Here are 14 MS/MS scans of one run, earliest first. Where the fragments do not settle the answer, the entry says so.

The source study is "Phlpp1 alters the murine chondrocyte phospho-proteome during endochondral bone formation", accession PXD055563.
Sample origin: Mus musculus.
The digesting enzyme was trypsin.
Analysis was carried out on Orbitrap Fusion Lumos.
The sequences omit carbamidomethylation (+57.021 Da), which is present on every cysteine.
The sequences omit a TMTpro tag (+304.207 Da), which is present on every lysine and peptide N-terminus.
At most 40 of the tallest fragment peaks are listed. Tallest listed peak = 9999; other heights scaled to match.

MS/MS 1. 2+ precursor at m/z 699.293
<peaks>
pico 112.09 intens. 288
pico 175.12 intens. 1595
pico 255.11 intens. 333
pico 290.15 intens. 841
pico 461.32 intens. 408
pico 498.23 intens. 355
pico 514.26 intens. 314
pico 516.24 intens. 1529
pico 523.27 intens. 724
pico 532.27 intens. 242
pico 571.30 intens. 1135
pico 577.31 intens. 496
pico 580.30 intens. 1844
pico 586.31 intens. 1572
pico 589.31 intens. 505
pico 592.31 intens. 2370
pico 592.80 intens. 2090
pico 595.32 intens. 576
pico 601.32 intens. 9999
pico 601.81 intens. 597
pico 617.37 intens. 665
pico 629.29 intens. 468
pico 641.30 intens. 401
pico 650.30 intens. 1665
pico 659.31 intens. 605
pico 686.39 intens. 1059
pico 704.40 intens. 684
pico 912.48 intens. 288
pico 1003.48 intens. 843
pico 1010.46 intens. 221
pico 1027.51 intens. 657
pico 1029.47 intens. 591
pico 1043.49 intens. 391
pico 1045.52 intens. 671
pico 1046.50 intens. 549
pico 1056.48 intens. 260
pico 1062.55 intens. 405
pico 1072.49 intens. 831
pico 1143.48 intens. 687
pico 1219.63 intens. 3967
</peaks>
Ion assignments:
175.12: y1+ +R
290.15: y2+ +D
516.24: y4+ +PE
461.32: b1+ +R
498.23: y4-H2O+
617.37: b3-H3PO4+
1010.46: b6-H3PO4+
650.30: parent-H3PO4++
112.09: immonium R-NH3
Peptide call: RSS[Phospho]S[Phospho]PEDR
Confidence in the match: 55%
Also possible: RS[Phospho]SS[Phospho]PEDR (40%)
Localization is not certain.

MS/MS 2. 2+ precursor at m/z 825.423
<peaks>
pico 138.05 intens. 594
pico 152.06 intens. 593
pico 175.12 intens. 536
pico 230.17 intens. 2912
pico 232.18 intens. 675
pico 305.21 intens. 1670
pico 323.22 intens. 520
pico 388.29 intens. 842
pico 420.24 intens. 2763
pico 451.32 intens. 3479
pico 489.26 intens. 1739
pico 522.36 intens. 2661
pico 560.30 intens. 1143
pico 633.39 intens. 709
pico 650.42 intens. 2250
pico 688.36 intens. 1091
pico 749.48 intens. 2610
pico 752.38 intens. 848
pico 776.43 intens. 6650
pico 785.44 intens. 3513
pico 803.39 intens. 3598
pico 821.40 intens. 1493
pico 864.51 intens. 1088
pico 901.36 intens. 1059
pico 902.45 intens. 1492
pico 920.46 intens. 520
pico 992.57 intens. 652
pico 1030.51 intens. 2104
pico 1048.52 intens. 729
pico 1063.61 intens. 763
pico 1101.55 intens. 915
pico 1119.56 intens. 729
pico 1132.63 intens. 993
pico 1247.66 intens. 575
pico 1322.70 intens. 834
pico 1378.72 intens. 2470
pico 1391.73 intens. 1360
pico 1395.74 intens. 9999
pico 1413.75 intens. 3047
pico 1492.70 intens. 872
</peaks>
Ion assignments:
451.32: y1+ +K
522.36: y2+ +A
650.42: y3+ +Q
749.48: y4+ +V
864.51: y5+ +D
992.57: y6+ +Q
1063.61: y7+ +A
420.24: b1+ +D
901.36: b5+
633.39: y3-NH3+
1132.63: y8-H3PO4+
489.26: b2-H3PO4+
560.30: b3-H3PO4+
688.36: b4-H3PO4+
803.39: b5-H3PO4+
902.45: b6-H3PO4+
1030.51: b7-H3PO4+
1101.55: b8-H3PO4+
776.43: parent-H3PO4++
305.21: cleaved tag
Peptide call: DS[Phospho]AQDVQAK
Confidence in the match: 99%
Explained intensity: 54%
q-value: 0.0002
Protein match: Protein flightless-1 homolog (Flii, Q9JJ28)
Protein's organism: Mus musculus

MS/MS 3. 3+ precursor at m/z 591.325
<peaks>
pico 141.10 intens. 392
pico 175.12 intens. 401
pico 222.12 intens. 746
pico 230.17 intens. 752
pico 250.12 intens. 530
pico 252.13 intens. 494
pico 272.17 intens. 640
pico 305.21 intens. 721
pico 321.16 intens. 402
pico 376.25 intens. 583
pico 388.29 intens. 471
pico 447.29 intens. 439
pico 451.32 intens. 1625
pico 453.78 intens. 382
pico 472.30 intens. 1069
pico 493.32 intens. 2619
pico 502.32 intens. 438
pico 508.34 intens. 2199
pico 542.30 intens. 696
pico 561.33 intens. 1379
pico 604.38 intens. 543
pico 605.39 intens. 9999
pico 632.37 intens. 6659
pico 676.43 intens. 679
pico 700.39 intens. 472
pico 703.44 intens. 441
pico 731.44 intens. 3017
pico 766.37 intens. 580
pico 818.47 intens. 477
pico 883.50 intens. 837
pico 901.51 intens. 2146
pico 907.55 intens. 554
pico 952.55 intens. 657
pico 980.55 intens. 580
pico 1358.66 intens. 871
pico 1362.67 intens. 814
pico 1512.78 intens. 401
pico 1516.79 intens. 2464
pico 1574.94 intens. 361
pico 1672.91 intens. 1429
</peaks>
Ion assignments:
451.32: y1+ +K
508.34: y2+ +G
605.39: y3+ +P
676.43: y4+ +A
376.25: b1+ +A
447.29: b2+ +A
561.33: b4+ +GG
632.37: b5+ +A
731.44: b6+ +V
818.47: b7+ +S
901.51: b8-H3PO4+
604.38: a5+
703.44: a6+
305.21: cleaved tag
Peptide call: AAGGAVST[Phospho]PAPGK
Confidence in the match: 95%
Explained intensity: 61%
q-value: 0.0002
Protein match: Nucleolar and coiled-body phosphoprotein 1 (Nolc1, E9Q5C9)
Protein's organism: Mus musculus

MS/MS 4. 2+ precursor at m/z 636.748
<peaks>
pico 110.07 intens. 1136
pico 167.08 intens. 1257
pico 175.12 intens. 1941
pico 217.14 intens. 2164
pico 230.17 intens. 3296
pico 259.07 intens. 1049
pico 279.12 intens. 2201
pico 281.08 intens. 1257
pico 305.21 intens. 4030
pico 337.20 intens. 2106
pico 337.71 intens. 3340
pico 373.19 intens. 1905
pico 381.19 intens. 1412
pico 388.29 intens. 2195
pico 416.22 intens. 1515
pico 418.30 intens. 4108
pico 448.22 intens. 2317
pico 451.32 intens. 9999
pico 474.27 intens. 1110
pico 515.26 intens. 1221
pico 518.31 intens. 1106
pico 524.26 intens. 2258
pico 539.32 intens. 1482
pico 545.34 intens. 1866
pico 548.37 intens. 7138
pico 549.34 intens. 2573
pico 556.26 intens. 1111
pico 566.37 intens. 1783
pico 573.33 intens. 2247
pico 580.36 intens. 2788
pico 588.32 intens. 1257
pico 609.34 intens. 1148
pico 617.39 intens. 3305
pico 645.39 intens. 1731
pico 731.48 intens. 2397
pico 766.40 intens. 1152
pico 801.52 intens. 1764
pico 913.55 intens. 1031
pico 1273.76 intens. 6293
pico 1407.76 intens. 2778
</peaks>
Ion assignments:
281.08: y2+ +M[Oxidation]D
418.30: b1+ +L
549.34: b2+ +M
305.21: cleaved tag
Peptide call: LMS[Phospho]M[Oxidation]EM[Oxidation]D
Confidence in the match: 90%
Explained intensity: 12%
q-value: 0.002
Protein match: Prostaglandin F2 receptor negative regulator (Ptgfrn, Q9WV91)
Protein's organism: Mus musculus

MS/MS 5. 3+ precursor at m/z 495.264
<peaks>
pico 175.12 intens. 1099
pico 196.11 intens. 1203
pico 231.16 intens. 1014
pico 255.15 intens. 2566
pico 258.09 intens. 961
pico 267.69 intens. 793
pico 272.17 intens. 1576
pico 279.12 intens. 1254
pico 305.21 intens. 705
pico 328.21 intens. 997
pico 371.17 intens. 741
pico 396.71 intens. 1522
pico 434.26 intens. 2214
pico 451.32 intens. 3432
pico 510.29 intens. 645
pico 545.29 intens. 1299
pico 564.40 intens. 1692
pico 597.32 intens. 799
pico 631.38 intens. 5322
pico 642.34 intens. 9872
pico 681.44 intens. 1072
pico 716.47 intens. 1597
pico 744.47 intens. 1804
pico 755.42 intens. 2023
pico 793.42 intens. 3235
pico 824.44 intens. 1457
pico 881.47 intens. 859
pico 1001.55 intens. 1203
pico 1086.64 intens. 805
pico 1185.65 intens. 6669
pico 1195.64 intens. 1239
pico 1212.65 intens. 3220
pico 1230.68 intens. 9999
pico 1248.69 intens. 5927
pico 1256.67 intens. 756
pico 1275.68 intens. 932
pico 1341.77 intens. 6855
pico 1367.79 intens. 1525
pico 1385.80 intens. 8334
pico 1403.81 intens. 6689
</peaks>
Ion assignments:
175.12: y1+ +R
272.17: y2+ +P
545.29: y4+ +CI
642.34: y5+ +P
755.42: y6+ +L
231.16: b1++ +R
255.15: y2-NH3+
631.38: b3-H3PO4+
744.47: b4-H3PO4+
1001.55: b6-H3PO4+
371.17: internal-LPC
305.21: cleaved tag
Peptide call: RTS[Phospho]LPCIPR
Confidence in the match: 85%
Also possible: RT[Phospho]SLPCIPR (15%)
Localization is not certain.
Explained intensity: 28%
Protein match: cGMP-inhibited 3',5'-cyclic phosphodiesterase 3A (Pde3a, Q9Z0X4)
Protein's organism: Mus musculus

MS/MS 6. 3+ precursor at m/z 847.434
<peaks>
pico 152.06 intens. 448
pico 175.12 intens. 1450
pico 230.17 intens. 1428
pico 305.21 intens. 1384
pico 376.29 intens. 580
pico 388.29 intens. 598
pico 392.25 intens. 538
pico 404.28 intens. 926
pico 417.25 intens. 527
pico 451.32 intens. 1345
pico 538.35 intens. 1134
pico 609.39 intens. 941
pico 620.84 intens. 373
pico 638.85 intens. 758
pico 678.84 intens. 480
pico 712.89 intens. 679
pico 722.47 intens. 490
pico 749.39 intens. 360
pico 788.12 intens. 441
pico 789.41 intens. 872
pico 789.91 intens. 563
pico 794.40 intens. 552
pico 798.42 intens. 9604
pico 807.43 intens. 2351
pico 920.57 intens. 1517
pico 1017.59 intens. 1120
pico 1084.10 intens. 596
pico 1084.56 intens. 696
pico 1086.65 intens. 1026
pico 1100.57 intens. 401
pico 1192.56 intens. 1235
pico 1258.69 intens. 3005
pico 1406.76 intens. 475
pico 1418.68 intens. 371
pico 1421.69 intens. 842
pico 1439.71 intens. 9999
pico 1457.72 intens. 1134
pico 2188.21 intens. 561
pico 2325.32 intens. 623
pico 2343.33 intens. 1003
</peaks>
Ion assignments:
451.32: y1+ +K
538.35: y2+ +S
609.39: y3+ +A
722.47: y4+ +L
920.57: y6+ +PT
392.25: b1+ +S
678.84: b6++
1086.65: y8-H3PO4+
1258.69: b6-H3PO4+
305.21: cleaved tag
Peptide call: SYS[Phospho]SKDPS[Phospho]PTLASK
Confidence in the match: 55%
Also possible: SYSS[Phospho]KDPS[Phospho]PTLASK (40%)
Localization is not certain.
Protein match: Signal-induced proliferation-associated 1-like protein 1 (Sipa1l1, Q8C0T5)
Protein's organism: Mus musculus

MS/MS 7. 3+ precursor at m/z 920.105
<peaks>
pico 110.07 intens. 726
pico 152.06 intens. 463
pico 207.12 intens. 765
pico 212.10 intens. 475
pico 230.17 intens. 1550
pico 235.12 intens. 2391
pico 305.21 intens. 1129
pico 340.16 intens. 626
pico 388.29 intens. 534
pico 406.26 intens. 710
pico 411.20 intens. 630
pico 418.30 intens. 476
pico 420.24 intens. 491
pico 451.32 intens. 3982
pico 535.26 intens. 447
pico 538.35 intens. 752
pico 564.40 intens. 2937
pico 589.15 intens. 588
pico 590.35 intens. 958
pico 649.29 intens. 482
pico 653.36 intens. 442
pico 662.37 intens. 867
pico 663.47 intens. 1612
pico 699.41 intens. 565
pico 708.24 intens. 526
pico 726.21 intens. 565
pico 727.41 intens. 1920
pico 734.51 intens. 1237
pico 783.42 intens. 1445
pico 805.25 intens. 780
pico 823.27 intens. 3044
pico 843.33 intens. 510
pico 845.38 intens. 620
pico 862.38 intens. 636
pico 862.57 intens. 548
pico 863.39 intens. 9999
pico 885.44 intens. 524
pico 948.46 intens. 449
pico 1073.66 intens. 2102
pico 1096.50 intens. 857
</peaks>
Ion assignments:
451.32: y1+ +K
564.40: y2+ +L
663.47: y3+ +V
734.51: y4+ +A
862.57: y5+ +Q
1073.66: y7+ +PN
948.46: y13++
406.26: b1+ +T
649.29: b2+ +Y[Phospho]
863.39: b4+ +VD
843.33: b10++
845.38: b4-H2O+
207.12: internal-PH-CO
212.10: internal-PN
235.12: internal-PH
340.16: internal-PNQ
411.20: internal-PNQA
589.15: internal-TY[Phospho]ED
708.24: internal-PHTY[Phospho]E
823.27: internal-PHTY[Phospho]ED
110.07: immonium H
305.21: cleaved tag
Peptide call: TY[Phospho]VDPHTY[Phospho]EDPNQAVLK
Confidence in the match: 60%
Also possible: TY[Phospho]VDPHT[Phospho]YEDPNQAVLK (40%)
Localization is not certain.
Protein match: Ephrin type-A receptor 2 (Epha2, Q03145)
Protein's organism: Mus musculus

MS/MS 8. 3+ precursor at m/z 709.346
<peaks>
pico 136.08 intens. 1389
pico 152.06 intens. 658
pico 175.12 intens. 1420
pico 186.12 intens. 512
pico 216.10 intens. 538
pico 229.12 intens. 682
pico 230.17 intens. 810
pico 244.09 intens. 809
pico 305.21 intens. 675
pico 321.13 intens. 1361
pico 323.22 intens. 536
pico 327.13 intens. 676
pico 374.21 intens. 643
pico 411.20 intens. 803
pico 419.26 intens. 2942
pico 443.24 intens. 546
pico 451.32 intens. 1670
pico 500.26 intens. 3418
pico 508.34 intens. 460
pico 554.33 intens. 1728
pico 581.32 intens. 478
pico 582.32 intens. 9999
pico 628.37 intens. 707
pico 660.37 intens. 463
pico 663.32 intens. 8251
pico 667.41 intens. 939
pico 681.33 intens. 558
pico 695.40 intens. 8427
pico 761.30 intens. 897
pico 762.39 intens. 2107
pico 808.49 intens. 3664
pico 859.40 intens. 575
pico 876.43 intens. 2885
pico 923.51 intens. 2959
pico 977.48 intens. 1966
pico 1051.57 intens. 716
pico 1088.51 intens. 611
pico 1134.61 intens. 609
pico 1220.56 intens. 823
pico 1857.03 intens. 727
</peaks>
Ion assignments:
175.12: y1+ +R
374.21: y3+ +AQ
761.30: y6+ +YGS[Phospho]
419.26: b1+ +N
582.32: b2+ +Y
695.40: b3+ +I
808.49: b4+ +L
923.51: b5+ +D
1051.57: b6+ +Q
443.24: y4-H3PO4+
500.26: y5-H3PO4+
663.32: y6-H3PO4+
762.39: y7-H3PO4+
876.43: y8-H3PO4+
977.48: y9-H3PO4+
1220.56: y11-H3PO4+
1134.61: b7-H2O+
554.33: a2+
667.41: a3+
216.10: internal-TN
229.12: internal-LD
244.09: internal-DQ
136.08: immonium Y
305.21: cleaved tag
Peptide call: NYILDQTNVYGS[Phospho]AQR
Confidence in the match: 99%
Explained intensity: 84%
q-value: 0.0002
Protein match: Heterogeneous nuclear ribonucleoprotein U-like protein 1 (Hnrnpul1, Q8VDM6)
Protein's organism: Mus musculus

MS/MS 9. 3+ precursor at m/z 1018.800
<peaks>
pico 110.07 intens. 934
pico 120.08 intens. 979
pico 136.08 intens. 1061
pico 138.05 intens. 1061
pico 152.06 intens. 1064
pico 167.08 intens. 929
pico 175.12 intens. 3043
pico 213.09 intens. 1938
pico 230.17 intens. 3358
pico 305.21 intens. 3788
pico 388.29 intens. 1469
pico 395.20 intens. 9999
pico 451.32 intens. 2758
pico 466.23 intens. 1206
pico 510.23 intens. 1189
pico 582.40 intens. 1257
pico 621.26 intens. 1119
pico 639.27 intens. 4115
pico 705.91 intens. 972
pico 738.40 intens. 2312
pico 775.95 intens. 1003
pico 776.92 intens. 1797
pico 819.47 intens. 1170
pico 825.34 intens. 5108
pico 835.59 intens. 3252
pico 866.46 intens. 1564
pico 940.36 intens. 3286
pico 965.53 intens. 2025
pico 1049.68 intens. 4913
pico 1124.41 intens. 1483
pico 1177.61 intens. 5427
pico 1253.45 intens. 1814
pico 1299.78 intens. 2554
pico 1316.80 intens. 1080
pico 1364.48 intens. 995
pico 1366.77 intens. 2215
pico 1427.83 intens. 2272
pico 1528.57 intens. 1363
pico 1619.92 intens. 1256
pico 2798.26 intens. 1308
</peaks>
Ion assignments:
175.12: y1+ +R
395.20: y3+ +YG
510.23: y4+ +D
639.27: y5+ +E
825.34: y7+ +AD
940.36: y8+ +D
621.26: y5-H2O+
1124.41: y10-H3PO4+
1253.45: y11-H3PO4+
1528.57: y13-H3PO4+
705.91: b7-H2O++
120.08: immonium F
136.08: immonium Y
305.21: cleaved tag
Peptide call: KVVDYSQFQES[Phospho]DDADEDYGR
Confidence in the match: 85%
Also possible: KVVDYS[Phospho]QFQESDDADEDYGR (5%)
Localization is not certain.
Explained intensity: 43%
Protein match: Nuclear ubiquitous casein and cyclin-dependent kinase substrate 1 (Nucks1, Q80XU3)
Protein's organism: Mus musculus

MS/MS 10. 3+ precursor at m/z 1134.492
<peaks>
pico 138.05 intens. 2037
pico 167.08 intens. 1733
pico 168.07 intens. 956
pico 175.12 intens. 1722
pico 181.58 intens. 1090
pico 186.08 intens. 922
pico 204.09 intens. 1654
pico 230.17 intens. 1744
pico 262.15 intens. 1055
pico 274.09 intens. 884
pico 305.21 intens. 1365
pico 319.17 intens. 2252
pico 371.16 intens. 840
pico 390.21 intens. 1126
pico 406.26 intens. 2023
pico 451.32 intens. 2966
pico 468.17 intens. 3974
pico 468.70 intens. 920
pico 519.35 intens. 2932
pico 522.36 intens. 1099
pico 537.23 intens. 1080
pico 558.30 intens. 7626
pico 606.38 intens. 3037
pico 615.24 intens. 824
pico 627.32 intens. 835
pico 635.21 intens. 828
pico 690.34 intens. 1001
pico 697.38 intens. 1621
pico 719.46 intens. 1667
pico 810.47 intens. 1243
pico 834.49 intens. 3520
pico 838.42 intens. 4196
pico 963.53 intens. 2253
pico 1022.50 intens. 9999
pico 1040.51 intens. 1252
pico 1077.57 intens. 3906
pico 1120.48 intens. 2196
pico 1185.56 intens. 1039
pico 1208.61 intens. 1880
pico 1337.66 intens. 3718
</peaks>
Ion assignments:
175.12: y1+ +R
262.15: y2+ +S
319.17: y3+ +G
390.21: y4+ +A
558.30: y6+ +PA
468.70: y9++ +PNS[Phospho]
1120.48: y11+ +PS
406.26: b1+ +T
519.35: b2+ +I
606.38: b3+ +S
719.46: b4+ +I
834.49: b5+ +D
963.53: b6+ +E
1077.57: b7+ +N
1208.61: b8+ +M
1337.66: b9+ +E
627.32: y7-H3PO4+
838.42: y9-H3PO4+
1022.50: y11-H3PO4+
1185.56: y12-H3PO4+
371.16: internal-PTGD
635.21: internal-PS[Phospho]PTGD
305.21: cleaved tag
Peptide call: TISIDENMEPS[Phospho]PTGDFYPSPNS[Phospho]PAAGSR
Confidence in the match: 85%
Also possible: TISIDENMEPSPT[Phospho]GDFYPSPNS[Phospho]PAAGSR (10%)
Localization is not certain.
Explained intensity: 70%
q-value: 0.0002

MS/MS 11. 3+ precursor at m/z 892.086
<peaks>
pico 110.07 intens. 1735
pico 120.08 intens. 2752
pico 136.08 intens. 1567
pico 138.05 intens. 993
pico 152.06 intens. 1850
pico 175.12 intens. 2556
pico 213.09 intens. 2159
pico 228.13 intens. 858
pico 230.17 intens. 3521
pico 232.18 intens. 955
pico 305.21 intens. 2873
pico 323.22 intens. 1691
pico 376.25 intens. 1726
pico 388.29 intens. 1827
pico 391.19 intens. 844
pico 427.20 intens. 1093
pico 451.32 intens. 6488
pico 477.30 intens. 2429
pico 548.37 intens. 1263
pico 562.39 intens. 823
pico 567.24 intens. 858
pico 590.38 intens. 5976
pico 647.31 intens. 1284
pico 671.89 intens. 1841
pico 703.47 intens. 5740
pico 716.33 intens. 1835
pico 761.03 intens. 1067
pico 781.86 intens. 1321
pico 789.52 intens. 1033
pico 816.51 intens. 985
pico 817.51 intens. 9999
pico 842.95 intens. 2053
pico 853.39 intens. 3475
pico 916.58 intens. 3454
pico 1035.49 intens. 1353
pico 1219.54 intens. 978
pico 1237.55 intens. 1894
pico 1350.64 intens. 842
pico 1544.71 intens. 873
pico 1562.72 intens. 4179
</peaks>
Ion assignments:
175.12: y1+ +R
391.19: y3+ +SE
647.31: y6+ +ANA
376.25: b1+ +A
477.30: b2+ +T
590.38: b3+ +L
703.47: b4+ +L
817.51: b5+ +N
916.58: b6+ +V
716.33: y7-H3PO4+
853.39: y8-H3PO4+
427.20: y8-H3PO4++
567.24: y10-H3PO4++
562.39: a3+
789.52: a5+
213.09: internal-PD
228.13: internal-LN
110.07: immonium H
305.21: cleaved tag
Peptide call: ATLLNVPDLSDS[Phospho]IHS[Phospho]ANASER
Confidence in the match: 95%
Also possible: ATLLNVPDLS[Phospho]DSIHS[Phospho]ANASER (5%)
Localization is not certain.
Explained intensity: 56%
Protein match: Tight junction protein 1 (Tjp1, P39447)
Protein's organism: Mus musculus

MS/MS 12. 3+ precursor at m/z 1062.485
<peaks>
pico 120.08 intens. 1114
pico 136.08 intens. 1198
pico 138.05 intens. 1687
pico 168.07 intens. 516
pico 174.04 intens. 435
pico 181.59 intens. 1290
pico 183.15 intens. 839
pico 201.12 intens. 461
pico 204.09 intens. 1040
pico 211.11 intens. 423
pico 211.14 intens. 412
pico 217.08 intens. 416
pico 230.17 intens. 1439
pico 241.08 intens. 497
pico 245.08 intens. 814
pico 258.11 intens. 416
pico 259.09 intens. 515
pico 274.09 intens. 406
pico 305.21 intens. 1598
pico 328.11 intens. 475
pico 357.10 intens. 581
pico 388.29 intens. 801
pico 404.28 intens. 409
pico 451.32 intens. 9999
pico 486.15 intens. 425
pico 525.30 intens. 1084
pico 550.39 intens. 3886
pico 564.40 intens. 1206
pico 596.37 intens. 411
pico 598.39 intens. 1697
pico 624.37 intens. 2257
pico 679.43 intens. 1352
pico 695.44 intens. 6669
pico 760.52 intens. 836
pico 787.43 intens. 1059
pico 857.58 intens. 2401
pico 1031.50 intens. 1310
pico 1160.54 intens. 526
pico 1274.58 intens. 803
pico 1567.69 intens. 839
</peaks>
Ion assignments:
451.32: y1+ +K
598.39: y2+ +F
695.44: y3+ +P
525.30: b2+ +YG
624.37: b3+ +V
787.43: b4+ +Y
1031.50: b6+ +ED
1160.54: b7+ +E
1274.58: b8+ +N
596.37: a3+
183.15: internal-IP-CO
211.14: internal-IP
217.08: internal-ED-CO
241.08: internal-EE-H2O
245.08: internal-ED
259.09: internal-EE
120.08: immonium F
136.08: immonium Y
305.21: cleaved tag
Peptide call: YGVYEDENYEVGS[Phospho]DDEEIPFK
Confidence in the match: 50%
Also possible: YGVYEDENY[Phospho]EVGSDDEEIPFK (35%)
Localization is not certain.
Protein match: Ring finger protein 113A1 (Rnf113a1, Q8R3P8)
Protein's organism: Mus musculus

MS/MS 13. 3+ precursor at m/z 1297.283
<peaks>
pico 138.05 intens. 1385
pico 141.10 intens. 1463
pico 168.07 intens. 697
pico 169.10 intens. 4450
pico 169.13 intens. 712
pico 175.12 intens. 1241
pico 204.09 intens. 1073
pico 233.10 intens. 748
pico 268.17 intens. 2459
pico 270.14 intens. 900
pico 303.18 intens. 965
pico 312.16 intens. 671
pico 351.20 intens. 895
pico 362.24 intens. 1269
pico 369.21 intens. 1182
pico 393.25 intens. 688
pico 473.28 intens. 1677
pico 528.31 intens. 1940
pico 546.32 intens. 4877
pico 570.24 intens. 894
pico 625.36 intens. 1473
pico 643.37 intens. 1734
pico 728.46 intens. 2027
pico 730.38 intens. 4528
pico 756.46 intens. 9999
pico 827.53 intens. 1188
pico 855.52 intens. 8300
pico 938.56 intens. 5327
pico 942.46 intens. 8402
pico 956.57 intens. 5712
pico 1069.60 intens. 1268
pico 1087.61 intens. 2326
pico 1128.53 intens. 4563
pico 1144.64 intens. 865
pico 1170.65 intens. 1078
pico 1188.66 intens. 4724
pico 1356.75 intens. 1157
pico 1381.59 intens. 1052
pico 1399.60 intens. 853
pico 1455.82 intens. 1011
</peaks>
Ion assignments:
175.12: y1+ +R
303.18: y2+ +Q
473.28: y4+ +AV
730.38: y6+ +QE
942.46: y8+ +PD
1128.53: y10+ +GE
362.24: b1+ +G
546.32: b3+ +PS
643.37: b4+ +P
756.46: b5+ +L
855.52: b6+ +V
956.57: b7+ +T
1087.61: b8+ +M
1188.66: b9+ +T
1356.75: b11+ +PA
1455.82: b12+ +V
1399.60: y13-H3PO4+
528.31: b3-H2O+
625.36: b4-H2O+
938.56: b7-H2O+
1069.60: b8-H2O+
1170.65: b9-H2O+
728.46: a5+
827.53: a6+
141.10: internal-PA-CO
169.10: internal-PA
233.10: internal-TM
268.17: internal-PAV
270.14: internal-TPA
312.16: internal-PVD
369.21: internal-TPAV
570.24: internal-PVDEE
Peptide call: GPSPLVTMTPAVPAVTPVDEES[Phospho]SDGEPDQEAVQR
Confidence in the match: 45%
Also possible: GPSPLVTMTPAVPAVTPVDEESS[Phospho]DGEPDQEAVQR (40%); GPSPLVTMTPAVPAVT[Phospho]PVDEESSDGEPDQEAVQR (15%)
Localization is not certain.
Protein match: Serine/threonine-protein kinase SIK3 (Sik3, Q6P4S6)
Protein's organism: Mus musculus

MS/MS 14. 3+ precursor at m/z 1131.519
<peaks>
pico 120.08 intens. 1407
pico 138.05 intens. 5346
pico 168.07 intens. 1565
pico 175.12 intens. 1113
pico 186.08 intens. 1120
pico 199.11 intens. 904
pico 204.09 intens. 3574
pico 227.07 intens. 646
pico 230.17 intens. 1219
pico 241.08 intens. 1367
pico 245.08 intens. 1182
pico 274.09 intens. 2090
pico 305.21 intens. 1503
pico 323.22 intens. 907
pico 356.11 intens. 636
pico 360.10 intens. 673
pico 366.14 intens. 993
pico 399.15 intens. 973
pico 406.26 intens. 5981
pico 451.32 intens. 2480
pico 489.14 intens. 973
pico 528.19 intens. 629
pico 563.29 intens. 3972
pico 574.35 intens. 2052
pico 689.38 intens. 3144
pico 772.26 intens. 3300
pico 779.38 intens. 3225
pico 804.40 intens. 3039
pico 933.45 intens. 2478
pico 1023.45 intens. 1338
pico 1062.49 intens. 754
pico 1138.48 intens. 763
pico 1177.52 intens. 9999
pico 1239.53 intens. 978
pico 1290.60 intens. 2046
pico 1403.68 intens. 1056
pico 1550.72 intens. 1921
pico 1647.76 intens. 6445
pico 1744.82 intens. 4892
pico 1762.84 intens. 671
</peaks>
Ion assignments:
175.12: y1+ +R
563.29: y5+
406.26: b1+ +T
574.35: b3+ +PA
689.38: b4+ +D
804.40: b5+ +D
933.45: b6+ +E
1062.49: b7+ +E
1177.52: b8+ +D
1290.60: b9+ +I
1403.68: b10+ +L
779.38: y7-H3PO4+
1023.45: y9-H3PO4+
1138.48: y10-H3PO4+
1239.53: y11-H3PO4+
1550.72: y14-H3PO4+
1647.76: y15-H3PO4+
1744.82: y16-H3PO4+
199.11: internal-PT
227.07: internal-DE-H2O
245.08: internal-DE
360.10: internal-DDE
399.15: internal-PADD
489.14: internal-DDEE
528.19: internal-PADDE
120.08: immonium F
305.21: cleaved tag
Peptide call: TPADDEEDILFPPPTLTDEDFS[Phospho]PFGSR
Confidence in the match: 99%
Explained intensity: 72%
Protein match: WASH complex subunit 2 (Washc2, Q6PGL7)
Protein's organism: Mus musculus